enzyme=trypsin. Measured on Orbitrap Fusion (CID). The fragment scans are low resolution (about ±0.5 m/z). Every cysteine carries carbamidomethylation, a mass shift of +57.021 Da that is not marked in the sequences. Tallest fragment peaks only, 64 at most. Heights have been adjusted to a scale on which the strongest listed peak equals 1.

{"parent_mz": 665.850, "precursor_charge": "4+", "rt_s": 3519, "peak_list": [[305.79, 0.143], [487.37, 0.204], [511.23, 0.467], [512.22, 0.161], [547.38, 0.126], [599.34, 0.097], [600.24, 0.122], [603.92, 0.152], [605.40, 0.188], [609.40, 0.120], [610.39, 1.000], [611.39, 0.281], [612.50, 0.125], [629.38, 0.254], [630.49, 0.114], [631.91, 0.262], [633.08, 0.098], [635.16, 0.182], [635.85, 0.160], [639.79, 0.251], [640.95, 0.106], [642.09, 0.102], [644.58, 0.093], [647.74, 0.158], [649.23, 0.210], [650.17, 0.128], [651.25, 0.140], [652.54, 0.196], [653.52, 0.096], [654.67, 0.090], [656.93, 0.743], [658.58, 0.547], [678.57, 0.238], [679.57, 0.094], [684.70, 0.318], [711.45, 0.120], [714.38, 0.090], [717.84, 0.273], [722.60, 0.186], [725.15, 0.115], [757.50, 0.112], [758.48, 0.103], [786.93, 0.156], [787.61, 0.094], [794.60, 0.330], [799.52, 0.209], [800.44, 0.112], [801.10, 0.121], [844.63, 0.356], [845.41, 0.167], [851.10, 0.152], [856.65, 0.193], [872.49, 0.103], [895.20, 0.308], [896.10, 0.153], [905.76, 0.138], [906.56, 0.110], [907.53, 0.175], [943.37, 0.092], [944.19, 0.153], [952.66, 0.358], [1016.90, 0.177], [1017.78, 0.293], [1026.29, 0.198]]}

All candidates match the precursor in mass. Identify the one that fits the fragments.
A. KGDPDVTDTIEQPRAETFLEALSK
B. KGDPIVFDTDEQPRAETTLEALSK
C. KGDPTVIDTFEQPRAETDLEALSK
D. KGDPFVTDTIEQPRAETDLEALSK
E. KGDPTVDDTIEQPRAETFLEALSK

B
The b and y ions that match come to 7 for A, 21 for B, 9 for C, 8 for D and 6 for E.

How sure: 0.99
Assigned peaks:
* 305.79 = b6++
* 511.23 = b5+
* 512.22 = b5+ 13C
* 547.38 = y5+
* 609.40 = b11++
* 610.39 = b6+
* 611.39 = b6+ 13C
* 658.58 = y12++
* 684.70 = y18+++
* 722.60 = y13++
* 757.50 = b7+
* 786.93 = y14++
* 844.63 = y15++
* 872.49 = b8+
* 895.20 = y16++
* 952.66 = y17++
* 1026.29 = y18++